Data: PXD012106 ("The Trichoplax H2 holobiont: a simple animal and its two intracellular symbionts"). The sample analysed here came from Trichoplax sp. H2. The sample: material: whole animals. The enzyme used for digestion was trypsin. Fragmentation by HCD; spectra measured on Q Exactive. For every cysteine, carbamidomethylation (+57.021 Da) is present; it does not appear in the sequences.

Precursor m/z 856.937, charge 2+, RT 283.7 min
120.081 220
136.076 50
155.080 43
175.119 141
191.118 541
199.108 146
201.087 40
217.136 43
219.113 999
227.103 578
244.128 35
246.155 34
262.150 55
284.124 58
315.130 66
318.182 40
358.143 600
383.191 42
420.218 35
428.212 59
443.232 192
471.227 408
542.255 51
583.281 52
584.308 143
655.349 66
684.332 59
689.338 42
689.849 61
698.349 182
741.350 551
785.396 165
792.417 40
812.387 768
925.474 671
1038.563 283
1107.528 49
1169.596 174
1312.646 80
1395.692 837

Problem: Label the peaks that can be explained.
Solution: 120.081: imm(F), 136.076: imm(Y), 175.119: y1, 191.118: a2, 199.108: int(PE-CO), 219.113: b2, 227.103: int(PE), 262.150: y2, 318.182: b3, 358.143: int(PEM), 471.227: int(PEMI), 583.281: y5, 584.308: int(PEMII), 655.349: int(PEMIIA), 684.332: y6, 689.338: y13-H2O^2, 698.349: y13^2, 741.350: y7, 812.387: y8, 925.474: y9, 1038.563: y10, 1169.596: y11, 1395.692: y13

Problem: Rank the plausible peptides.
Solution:
- AFVPEMIIAGTSAYSR, near certain